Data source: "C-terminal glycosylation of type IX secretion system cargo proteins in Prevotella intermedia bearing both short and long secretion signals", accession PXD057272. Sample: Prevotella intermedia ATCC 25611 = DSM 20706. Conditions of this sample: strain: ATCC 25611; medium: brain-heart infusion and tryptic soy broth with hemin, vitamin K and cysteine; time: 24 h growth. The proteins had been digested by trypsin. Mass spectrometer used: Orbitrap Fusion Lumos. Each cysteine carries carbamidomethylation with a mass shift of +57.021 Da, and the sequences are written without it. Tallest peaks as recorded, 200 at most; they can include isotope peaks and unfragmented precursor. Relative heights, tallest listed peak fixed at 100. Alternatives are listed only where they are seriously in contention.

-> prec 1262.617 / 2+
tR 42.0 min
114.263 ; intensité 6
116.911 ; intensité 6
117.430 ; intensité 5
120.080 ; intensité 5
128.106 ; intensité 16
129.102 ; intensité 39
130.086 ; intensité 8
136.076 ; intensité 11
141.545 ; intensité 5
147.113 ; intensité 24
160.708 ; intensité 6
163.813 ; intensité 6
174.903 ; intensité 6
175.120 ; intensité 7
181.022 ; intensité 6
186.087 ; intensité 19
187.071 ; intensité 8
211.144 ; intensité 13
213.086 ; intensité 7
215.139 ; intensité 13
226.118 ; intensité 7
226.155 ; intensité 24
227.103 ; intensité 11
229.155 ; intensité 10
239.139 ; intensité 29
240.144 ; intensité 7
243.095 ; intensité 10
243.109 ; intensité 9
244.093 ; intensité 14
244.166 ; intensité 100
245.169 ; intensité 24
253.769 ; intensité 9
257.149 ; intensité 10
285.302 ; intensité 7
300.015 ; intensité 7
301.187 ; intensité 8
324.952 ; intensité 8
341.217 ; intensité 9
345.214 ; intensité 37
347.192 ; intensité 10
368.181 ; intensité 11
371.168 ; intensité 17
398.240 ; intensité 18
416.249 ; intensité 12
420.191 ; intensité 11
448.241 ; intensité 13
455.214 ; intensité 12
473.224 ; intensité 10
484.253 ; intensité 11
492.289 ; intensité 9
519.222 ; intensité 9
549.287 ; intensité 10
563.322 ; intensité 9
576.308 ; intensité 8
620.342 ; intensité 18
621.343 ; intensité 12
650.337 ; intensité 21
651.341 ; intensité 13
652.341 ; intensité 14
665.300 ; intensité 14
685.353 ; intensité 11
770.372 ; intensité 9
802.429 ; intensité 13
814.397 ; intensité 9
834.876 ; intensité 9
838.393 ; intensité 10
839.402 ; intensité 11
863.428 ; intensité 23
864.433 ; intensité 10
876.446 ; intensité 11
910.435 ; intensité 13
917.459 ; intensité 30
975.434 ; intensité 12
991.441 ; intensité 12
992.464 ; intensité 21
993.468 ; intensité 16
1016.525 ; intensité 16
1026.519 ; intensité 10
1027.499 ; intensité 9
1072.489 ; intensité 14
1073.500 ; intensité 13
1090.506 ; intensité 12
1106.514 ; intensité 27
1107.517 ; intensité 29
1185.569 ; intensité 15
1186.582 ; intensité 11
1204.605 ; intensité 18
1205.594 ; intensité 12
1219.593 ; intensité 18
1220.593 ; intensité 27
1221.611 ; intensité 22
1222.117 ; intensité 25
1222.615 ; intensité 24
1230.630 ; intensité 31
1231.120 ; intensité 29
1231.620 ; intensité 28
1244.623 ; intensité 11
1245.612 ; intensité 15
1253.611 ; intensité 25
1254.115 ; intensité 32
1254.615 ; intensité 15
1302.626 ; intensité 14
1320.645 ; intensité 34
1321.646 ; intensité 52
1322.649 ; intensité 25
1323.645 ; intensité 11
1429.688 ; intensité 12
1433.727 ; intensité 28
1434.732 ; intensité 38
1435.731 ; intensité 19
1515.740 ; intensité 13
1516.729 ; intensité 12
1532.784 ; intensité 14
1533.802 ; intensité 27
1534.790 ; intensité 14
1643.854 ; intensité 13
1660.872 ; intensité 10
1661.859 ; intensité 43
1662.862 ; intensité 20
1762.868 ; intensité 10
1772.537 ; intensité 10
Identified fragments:
mz,ion
244.166,y_2
1321.646,y_13 iso1
129.102,y_1-H2O
1434.732,y_14 iso1
345.214,y_3
1320.645,y_13
1254.115,precursor-H2O(2+) iso1
1107.517,y_11 iso1
1433.727,y_14
1220.593,y_12 iso1
1106.514,y_11
1253.611,precursor-H2O(2+)
1322.649,y_13 iso2
245.169,y_2 iso1
226.155,y_2-H2O
147.113,y_1
863.428,y_9
992.464,y_10
1435.731,y_14 iso2
1204.605,b_11
1219.593,y_12
398.240,y_4-H2O
620.342,y_6
993.468,y_10 iso1
1254.615,precursor-H2O(2+) iso2
244.093,internal EGG
1532.784,b_14
1302.626,y_13-H2O
802.429,y_16(2+)
1515.740,b_14-NH3
215.139,b_2
1643.854,y_17-NH3
416.249,y_4
975.434,y_10-NH3
1090.506,b_21(2+)
621.343,y_6 iso1
1323.645,y_13 iso3
864.433,y_9 iso1
1660.872,y_17
563.322,y_5
341.217,internal GAVI
130.086,y_1-NH3
120.080,Imm-F
Peptide candidates:
- ITESM[Oxidation]DK[Carbamyl]GAVITLNEGGEGFATPK	85%
Modifications: oxidation on M5 and carbamylation on K7
Theoretical neutral mass: 2523.2163 Da
Measured neutral mass: 2523.219 Da